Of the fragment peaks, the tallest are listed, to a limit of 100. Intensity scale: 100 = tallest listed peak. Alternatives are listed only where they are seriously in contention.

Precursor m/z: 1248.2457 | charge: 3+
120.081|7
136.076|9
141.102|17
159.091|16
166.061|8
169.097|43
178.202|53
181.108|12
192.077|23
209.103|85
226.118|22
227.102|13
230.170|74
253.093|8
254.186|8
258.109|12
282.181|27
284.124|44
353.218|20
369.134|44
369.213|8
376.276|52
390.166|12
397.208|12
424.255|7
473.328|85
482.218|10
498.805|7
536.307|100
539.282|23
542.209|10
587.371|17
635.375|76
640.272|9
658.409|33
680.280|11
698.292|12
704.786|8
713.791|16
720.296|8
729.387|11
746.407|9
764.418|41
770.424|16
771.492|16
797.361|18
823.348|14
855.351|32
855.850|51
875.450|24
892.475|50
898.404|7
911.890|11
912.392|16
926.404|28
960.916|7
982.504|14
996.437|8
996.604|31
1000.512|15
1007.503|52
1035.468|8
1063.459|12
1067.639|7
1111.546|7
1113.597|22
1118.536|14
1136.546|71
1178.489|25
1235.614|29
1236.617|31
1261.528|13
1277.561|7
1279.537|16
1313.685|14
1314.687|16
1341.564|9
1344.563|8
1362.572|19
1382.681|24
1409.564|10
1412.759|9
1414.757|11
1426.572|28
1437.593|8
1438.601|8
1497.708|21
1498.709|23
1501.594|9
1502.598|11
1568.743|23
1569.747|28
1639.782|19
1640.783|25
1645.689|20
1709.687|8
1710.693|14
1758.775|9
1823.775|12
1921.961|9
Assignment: AHC(cam)LSEVEHDTM(ox)PADLPAIAADFVEDQEVC(cam)K(tmt)
Est. probability: 99%
Close rivals: -
Molecular formula: C156[13C]4H249N40[15N]O56S3 | Precursor mass error: -0.3 ppm | Intensity explained: 71% | Cleavages seen: 24 of 30 | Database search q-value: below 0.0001 | Source protein: Albumin (Alb, P07724) | Protein positions: 311-341
Ions assigned: y2 at 536.307 | b2 at 209.103 | y3 at 635.375 | whole tag at 230.170 | y7 at 1136.546 | y6 at 1007.503 | y1 at 376.276 | b15(2+) isotope at 855.850 | y5 at 892.475 | int. PAD at 284.124 | b3 at 369.134 | int. PA at 169.097 | y4 at 764.418 | b15(2+) at 855.351 | y8 isotope at 1236.617 | y8 at 1235.614 | b8 at 926.404 | b12 at 1426.572 | y11 isotope at 1569.747 | int. LPA at 282.181 | y12 isotope at 1640.783 | b10 at 1178.489 | y5-NH3 at 875.450 | y9 at 1382.681 | y11 at 1568.743 | y10 isotope at 1498.709 | int. PAIAAD at 539.282 | y10 at 1497.708 | int. PAIA at 353.218 | b15-CH4SO at 1645.689 | y12 at 1639.782 | b12-CH4SO at 1362.572 | b7 at 797.361 | int. PA-CO at 141.102 | b12(2+) at 713.791 | b11 at 1279.537 | b16(2+) isotope at 912.392 | y7-H2O at 1118.536 | b15 isotope at 1710.693 | b11-H2O at 1261.528 | b6 at 698.292 | a2 at 181.108 | int. QE at 258.109 | b9 at 1063.459 | int. PADL at 397.208 | b6-H2O at 680.280 | b16(2+) at 911.890 | b4 at 482.218 | y4-H2O at 746.407 | b11(2+) at 640.272 | b16-CH4SO at 1758.775 | b12-H2O(2+) at 704.786 | b15 at 1709.687 | a9 at 1035.468 | int. HD at 253.093 | a8 at 898.404 | int. PAIAA at 424.255 | imm. F at 120.081

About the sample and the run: Sample: Mus musculus. Recorded for this sample: run type: fraction series; material: liver; genotype: Hlcs floxed; time: 24 h fasted; tmt mix: eGFP-injected control and iCre-injected Hlcs liver knockout; fraction: 23. Proteins were digested with trypsin. MS instrument: Orbitrap Fusion Lumos | fragmentation: HCD.